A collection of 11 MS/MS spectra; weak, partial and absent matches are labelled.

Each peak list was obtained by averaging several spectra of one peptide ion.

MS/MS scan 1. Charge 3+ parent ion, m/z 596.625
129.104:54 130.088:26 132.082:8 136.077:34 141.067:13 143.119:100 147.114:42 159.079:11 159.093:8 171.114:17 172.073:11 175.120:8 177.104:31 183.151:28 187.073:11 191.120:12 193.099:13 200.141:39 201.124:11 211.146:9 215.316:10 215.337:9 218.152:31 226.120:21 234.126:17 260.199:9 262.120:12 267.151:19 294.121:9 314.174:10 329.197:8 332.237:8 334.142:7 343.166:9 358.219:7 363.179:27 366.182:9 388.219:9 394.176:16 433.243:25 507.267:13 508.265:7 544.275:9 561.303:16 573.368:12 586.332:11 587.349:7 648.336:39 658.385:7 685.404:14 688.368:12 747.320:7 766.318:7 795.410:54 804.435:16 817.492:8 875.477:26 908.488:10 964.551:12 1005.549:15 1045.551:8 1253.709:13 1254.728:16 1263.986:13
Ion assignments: 147.114 [y1], 218.152 [y2], 433.243 [y4], 561.303 [y5], 648.336 [y6], 795.410 [y7], 908.488 [y8], 1005.549 [y9], 129.104 [y1-H2O], 130.088 [y1-NH3], 200.141 [y2-H2O], 201.124 [y2-NH3], 544.275 [y5-NH3], 766.318 [b7-NH3], 267.151 [a2], 358.219 [int. PLF]
Peptide candidates:
#1 FFNGETSPLFSQSQAK, 99%
Residues the ladder does not order: F1-S7, S13-Q14

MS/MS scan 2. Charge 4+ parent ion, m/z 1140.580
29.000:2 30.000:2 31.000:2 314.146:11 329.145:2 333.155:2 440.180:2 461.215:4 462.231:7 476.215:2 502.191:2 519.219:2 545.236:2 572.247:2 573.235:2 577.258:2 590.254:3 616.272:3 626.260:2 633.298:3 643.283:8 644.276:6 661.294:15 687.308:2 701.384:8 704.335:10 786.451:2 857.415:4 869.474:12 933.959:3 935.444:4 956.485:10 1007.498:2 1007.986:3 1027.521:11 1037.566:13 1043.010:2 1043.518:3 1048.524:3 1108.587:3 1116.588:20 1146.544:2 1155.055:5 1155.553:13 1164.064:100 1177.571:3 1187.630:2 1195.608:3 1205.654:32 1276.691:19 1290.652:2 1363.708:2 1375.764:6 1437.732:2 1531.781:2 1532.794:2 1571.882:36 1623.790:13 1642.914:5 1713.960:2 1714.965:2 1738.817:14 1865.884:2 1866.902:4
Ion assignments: 701.384 [y6], 869.474 [y8], 1037.566 [y10], 1205.654 [y12], 1276.691 [y13], 1375.764 [y14], 1571.882 [y16], 786.451 [y16 2+], 1642.914 [y17], 333.155 [int. FGQ]
Peptide candidates:
#1 GDAHTIGTRPDN[Deamidated]GMLSLGVSYRFGQGEVAPVVAPAPAPAPEVQTK, 60%

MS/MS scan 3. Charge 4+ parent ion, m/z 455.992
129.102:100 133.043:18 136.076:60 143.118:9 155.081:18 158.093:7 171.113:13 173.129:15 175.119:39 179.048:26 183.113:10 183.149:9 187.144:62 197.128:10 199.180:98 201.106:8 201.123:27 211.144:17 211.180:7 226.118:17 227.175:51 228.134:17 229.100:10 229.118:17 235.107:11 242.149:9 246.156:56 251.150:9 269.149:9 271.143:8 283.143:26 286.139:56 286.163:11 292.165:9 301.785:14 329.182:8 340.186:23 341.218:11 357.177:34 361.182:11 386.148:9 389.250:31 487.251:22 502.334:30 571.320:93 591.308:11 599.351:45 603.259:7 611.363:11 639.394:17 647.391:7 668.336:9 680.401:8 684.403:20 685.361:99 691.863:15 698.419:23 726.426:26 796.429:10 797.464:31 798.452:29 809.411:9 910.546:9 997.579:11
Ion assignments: 175.119 [y1], 389.250 [y3], 502.334 [y4], 639.394 [y5], 726.426 [y6], 797.464 [y7], 910.546 [y8], 997.579 [y9], 691.863 [y13 2+], 158.093 [y1-NH3], 283.143 [a2], 133.043 [imm. C(cam)], 136.076 [imm. Y]
Peptide candidates:
#1 FYKPGAC[Carbamidomethyl]SLASHITLR, 99%
Residues the ladder does not order: F1-K3, P4-C7, T14-L15

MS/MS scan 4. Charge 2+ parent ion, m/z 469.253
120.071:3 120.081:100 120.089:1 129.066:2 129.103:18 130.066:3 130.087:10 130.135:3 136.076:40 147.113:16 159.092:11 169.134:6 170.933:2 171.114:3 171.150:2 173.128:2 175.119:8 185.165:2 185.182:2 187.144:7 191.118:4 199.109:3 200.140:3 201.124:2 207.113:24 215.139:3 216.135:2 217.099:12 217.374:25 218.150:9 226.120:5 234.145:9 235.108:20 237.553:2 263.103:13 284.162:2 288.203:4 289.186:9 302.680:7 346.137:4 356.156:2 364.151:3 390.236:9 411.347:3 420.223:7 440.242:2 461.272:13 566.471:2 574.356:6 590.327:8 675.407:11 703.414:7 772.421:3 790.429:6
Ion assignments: 147.113 [y1], 218.150 [y2], 289.186 [y3], 390.236 [y4], 461.272 [y5], 574.356 [y6], 675.407 [y7], 790.429 [y8], 263.103 [b2], 364.151 [b3], 129.103 [y1-H2O], 130.087 [y1-NH3], 200.140 [y2-H2O], 201.124 [y2-NH3], 772.421 [y8-H2O], 346.137 [b3-H2O], 235.108 [a2], 187.144 [int. TL-CO], 215.139 [int. TL], 120.081 [imm. F]
Peptide candidates:
#1 FDTLATAAK, 99%
Residues the ladder does not order: none

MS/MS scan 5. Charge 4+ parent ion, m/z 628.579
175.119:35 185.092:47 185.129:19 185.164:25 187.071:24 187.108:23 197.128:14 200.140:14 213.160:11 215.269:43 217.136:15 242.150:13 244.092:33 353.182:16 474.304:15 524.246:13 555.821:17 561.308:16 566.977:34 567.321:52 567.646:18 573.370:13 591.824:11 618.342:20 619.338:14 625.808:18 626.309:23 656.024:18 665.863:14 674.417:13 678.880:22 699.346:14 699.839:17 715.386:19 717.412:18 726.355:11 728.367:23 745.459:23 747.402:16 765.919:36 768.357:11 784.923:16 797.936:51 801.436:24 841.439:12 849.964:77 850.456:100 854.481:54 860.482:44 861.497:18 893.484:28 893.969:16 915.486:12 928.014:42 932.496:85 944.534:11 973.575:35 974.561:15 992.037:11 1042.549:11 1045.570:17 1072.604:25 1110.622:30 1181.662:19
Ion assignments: 175.119 [y1], 747.402 [y13 2+], 797.936 [y14 2+], 854.481 [y15 2+], 928.014 [y16 2+], 992.037 [y17 2+], 187.071 [b2], 244.092 [b3], 242.150 [int. AIG]
Peptide candidates:
#1 GEGLGN[Deamidated]QFLTNIRETEAIGHVVR, 90%
Residues the ladder does not order: G1-E2, L4-N6, N11-V22

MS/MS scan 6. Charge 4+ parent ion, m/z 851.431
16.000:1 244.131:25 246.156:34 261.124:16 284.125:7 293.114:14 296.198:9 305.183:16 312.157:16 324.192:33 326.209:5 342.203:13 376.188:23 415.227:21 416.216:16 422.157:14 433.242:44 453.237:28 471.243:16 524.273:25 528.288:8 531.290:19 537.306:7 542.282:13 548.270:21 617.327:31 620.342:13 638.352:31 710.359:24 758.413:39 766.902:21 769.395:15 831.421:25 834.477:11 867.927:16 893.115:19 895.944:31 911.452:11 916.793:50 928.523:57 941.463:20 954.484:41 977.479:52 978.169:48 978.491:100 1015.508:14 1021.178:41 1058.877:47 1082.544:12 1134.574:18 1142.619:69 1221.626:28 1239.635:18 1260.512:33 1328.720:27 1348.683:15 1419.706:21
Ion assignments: 305.183 [y3], 433.242 [y4], 548.270 [y5], 1134.574 [y10], 617.327 [y11 2+], 1348.683 [y12], 1419.706 [y13], 710.359 [y13 2+], 766.902 [y14 2+], 831.421 [y15 2+], 895.944 [y16 2+], 977.479 [y17 2+], 1082.544 [y19 2+], 893.115 [y23 3+], 916.793 [y24 3+], 954.484 [y25 3+], 978.169 [y26 3+], 1021.178 [y27 3+], 1058.877 [y28 3+], 342.203 [b3], 471.243 [b4], 542.282 [b5], 1239.635 [b11], 415.227 [y4-H2O], 416.216 [y4-NH3], 1015.508 [y9-H2O], 324.192 [b3-H2O], 453.237 [b4-H2O], 524.273 [b5-H2O], 1221.626 [b11-H2O], 293.114 [int. YE], 422.157 [int. YEE], 978.491 [y26 3+ iso1]
Peptide candidates:
#1 EVLEALANERNPLYEEIADVTIRTDDQSAK, 99%
Residues the ladder does not order: E1-V2, N8-N11, P12-L13, T21-D25, S28-K30

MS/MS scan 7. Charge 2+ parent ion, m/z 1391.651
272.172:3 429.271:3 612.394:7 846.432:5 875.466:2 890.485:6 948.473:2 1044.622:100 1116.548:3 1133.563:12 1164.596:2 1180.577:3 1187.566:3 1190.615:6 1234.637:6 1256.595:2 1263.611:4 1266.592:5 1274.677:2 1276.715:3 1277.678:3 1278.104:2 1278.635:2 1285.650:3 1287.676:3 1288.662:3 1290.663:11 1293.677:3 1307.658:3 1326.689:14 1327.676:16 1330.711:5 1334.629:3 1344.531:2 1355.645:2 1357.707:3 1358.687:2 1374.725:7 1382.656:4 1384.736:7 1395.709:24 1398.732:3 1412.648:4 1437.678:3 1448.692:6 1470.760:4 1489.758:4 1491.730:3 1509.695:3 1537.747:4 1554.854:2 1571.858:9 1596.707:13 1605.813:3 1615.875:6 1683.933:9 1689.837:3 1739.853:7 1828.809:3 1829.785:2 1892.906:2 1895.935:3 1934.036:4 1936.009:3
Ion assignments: 612.394 [y5], 890.485 [y7], 1263.611 [y10], 1278.104 [y22 2+], 1327.676 [y23 2+], 1307.658 [b13], 1892.906 [b18], 1116.548 [y9-H2O], 1290.663 [b13-NH3], 1382.656 [parent-H2O 2+]
Peptide candidates:
#1 GAVPYAYTAN[Deamidated]LGQPDEEDYDAIPRR, 60%

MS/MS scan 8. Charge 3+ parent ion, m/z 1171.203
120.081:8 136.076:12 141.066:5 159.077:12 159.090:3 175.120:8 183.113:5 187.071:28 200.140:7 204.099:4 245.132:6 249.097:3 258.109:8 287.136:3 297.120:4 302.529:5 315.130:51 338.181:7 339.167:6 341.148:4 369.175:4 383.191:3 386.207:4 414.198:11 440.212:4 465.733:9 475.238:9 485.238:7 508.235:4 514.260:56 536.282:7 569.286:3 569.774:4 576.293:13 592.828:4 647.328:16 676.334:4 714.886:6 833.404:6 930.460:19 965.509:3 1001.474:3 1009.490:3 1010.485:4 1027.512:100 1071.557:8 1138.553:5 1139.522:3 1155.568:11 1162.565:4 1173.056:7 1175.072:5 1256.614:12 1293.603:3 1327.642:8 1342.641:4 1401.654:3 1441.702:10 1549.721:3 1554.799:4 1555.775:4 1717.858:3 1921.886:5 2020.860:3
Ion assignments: 175.120 [y1], 338.181 [y2], 475.238 [y3], 576.293 [y4], 647.328 [y5], 833.404 [y6], 930.460 [y7], 465.733 [y7 2+], 1027.512 [y8], 514.260 [y8 2+], 1155.568 [y9], 1256.614 [y10], 1327.642 [y11], 1441.702 [y12], 1554.799 [y13], 1717.858 [y14], 1549.721 [y28 2+], 187.071 [b2], 315.130 [b3], 414.198 [b4], 485.238 [b5], 1009.490 [y8-H2O], 1010.485 [y8-NH3], 1138.553 [y9-NH3], 569.286 [y9-H2O 2+], 569.774 [y9-NH3 2+], 297.120 [b3-H2O], 159.077 [a2], 287.136 [a3], 386.207 [a4], 258.109 [int. EQ], 120.081 [imm. F], 136.076 [imm. Y], 159.090 [imm. W]
Peptide candidates:
#1 GEQVANDDGYDLGQGAGFYLNATQPPWATHYR, 99%
Residues the ladder does not order: G1-E2, N6-F18

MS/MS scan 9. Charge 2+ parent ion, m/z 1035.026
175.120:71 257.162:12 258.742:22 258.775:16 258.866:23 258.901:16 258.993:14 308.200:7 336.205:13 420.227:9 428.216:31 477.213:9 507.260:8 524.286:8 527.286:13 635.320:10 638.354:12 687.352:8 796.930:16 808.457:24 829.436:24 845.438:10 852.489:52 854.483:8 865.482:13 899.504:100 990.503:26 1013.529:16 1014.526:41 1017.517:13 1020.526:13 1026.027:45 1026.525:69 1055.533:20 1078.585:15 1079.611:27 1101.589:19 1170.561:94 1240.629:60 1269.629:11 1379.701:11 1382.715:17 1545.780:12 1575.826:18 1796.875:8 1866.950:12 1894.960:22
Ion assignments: 175.120 [y1], 524.286 [y4], 687.352 [y5], 899.504 [y7], 1014.526 [y8], 1240.629 [y10], 796.930 [y13 2+], 477.213 [b5], 829.436 [b8], 1055.533 [b10], 1170.561 [b11], 1269.629 [b12], 635.320 [b12 2+], 1382.715 [b13], 1545.780 [b14], 1894.960 [b17], 257.162 [y2-NH3], 420.227 [y3-NH3], 507.260 [y4-NH3], 1379.701 [y11-NH3], 1575.826 [y13-NH3], 845.438 [y14-NH3 2+], 1866.950 [a17], 1026.027 [parent-H2O 2+], 1026.525 [parent-NH3 2+]
Peptide candidates:
#1 FASGNPVRPEDVIYSYVR, 90%
Residues the ladder does not order: F1-N5, P6-R8, P9-E10, S15-V17

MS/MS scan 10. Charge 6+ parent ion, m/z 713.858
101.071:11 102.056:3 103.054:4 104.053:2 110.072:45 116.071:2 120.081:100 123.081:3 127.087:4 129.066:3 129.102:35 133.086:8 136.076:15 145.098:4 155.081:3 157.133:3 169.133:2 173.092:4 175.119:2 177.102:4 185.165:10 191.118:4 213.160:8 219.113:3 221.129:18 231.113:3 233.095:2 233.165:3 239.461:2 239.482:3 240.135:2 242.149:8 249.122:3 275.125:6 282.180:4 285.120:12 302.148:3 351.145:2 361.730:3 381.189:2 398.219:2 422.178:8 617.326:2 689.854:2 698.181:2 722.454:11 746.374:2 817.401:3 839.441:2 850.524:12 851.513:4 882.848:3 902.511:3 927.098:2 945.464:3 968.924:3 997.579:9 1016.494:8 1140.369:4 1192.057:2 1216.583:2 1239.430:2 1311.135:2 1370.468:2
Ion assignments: 285.120 [y2], 422.178 [y3], 1140.369 [y9], 1239.430 [y10], 882.848 [y15 2+], 129.066 [b2], 242.149 [b3], 722.454 [b8], 361.730 [b8 2+], 997.579 [b11], 282.180 [b6-NH3 2+], 101.071 [a2], 127.087 [int. GP-CO], 145.098 [int. AT-CO], 155.081 [int. GP], 173.092 [int. AT], 191.118 [int. FA-CO], 219.113 [int. FA], 221.129 [int. TF-CO], 231.113 [int. TF-H2O], 249.122 [int. TF], 275.125 [int. HH], 398.219 [int. IFH], 102.056 [imm. E], 110.072 [imm. H], 120.081 [imm. F], 136.076 [imm. Y]
Peptide candidates:
#1 GALKPLAAAGFIATFAGLIFHYIGIGPNKEVDDDEEDHHE, 90%
Residues the ladder does not order: G1-A2, K4-A8, A9-F11, I12-I25, G26-E30, D32-D37, H39-E40

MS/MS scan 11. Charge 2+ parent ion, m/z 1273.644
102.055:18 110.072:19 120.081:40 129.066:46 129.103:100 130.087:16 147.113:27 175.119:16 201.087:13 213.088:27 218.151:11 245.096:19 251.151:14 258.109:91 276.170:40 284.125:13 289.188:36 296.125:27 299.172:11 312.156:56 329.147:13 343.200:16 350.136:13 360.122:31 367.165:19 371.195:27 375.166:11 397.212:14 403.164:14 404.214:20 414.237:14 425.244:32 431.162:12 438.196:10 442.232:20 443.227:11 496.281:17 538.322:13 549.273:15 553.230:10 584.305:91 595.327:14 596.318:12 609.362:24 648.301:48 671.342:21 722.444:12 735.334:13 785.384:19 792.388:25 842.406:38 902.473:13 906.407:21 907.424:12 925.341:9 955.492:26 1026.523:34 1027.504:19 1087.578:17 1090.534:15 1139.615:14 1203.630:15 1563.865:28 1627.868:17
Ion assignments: 147.113 [y1], 218.151 [y2], 289.188 [y3], 404.214 [y4], 648.301 [y6], 735.334 [y7], 906.407 [y10], 1090.534 [y12], 1203.630 [y13], 1627.868 [y17], 129.066 [b2], 258.109 [b3], 371.195 [b4], 442.232 [b5], 129.103 [y1-H2O], 130.087 [y1-NH3], 584.305 [y6-CH4SO], 671.342 [y7-CH4SO], 785.384 [y9-CH4SO], 842.406 [y10-CH4SO], 955.492 [y11-CH4SO], 1026.523 [y12-CH4SO], 1139.615 [y13-CH4SO], 343.200 [a4], 414.237 [a5], 299.172 [int. ALGG], 312.156 [int. PDV], 350.136 [int. N[Deamidated]SF], 360.122 [int. PM[Oxidation]D], 425.244 [int. PDVI], 431.162 [int. PM[Oxidation]DA], 538.322 [int. PDVII], 609.362 [int. PDVIIA], 102.055 [imm. E], 120.081 [imm. F], 907.424 [y10 iso1]
Peptide candidates:
#1 GAELAN[Deamidated]SFKPDVIIALGGGSPM[Oxidation]DAAK, 99%
Residues the ladder does not order: G1-A2, N6-K9, P10-I13, A15-L16, P21-M22

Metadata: The sample originates from Escherichia coli. Fragmented by HCD.